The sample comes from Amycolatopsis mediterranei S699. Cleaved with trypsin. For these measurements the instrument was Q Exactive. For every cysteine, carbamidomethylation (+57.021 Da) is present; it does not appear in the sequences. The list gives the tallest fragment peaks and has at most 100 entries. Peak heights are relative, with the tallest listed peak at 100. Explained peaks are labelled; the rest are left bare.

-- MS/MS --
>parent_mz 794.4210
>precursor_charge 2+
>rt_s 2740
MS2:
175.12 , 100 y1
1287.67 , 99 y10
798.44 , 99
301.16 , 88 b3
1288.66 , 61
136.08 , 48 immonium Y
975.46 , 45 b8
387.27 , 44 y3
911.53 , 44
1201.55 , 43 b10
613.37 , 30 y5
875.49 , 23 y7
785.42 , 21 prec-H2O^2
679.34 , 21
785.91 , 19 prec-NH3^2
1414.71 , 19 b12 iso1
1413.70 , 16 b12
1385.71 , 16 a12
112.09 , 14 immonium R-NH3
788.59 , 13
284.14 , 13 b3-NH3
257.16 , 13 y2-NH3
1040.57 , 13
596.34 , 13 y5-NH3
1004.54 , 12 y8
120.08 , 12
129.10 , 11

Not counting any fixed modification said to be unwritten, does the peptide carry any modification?
No, none to report.

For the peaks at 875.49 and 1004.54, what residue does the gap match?
The two peaks differ by 129.05; this matches glutamate (E), residue mass 129.04.

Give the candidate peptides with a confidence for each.
* GSRPWEYVPELVR: 99%

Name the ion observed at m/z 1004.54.
m/z 1004.54 is assigned as y8, that is, the last 8 residues (EYVPELVR), charge 1+.